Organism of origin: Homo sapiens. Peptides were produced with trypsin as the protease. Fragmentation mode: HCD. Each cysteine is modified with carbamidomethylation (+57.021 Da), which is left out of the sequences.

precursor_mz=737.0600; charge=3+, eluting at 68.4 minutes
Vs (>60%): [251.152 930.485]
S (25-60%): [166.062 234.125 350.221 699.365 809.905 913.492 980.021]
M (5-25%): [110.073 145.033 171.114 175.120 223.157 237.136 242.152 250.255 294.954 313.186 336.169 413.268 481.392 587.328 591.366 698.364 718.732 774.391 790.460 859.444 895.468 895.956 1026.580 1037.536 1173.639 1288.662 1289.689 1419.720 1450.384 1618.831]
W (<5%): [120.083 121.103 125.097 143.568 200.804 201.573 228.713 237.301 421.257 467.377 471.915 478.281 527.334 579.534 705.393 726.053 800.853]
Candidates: {"IHVAAVAQMDFISKNFVYR": "99%"}
PTMs: none
Precursor mass error: +3.1 ppm
Matched intensity: 73%
Cleavages seen: 14 of 18
Neutral mass: 2208.158 Da
Peak labels:
| m/z | ion |
|---|---|
| 251.152 | b2 |
| 930.485 | y16^2 |
| 980.021 | y17^2 |
| 350.221 | b3 |
| 913.492 | y7 |
| 699.365 | y18^3 |
| 809.905 | y13^2 |
| 859.444 | y14^2 |
| 242.152 | internal VAA |
| 587.328 | y9^2 |
| 1173.639 | y9 |
| 698.364 | y5 |
| 1026.580 | y8 |
| 223.157 | a2 |
| 895.468 | y7-18 |
| 1419.720 | y11 |
| 591.366 | b6 |
| 110.073 | H immonium |
| 774.391 | y12^2 |
| 790.460 | b8 |
| 237.136 | internal HV |
| 1288.662 | y10 |
| 313.186 | internal AAVA |
| 175.120 | y1 |
| 171.114 | internal VA |
| 1618.831 | y13 |
| 421.257 | b4 |
| 120.083 | F immonium |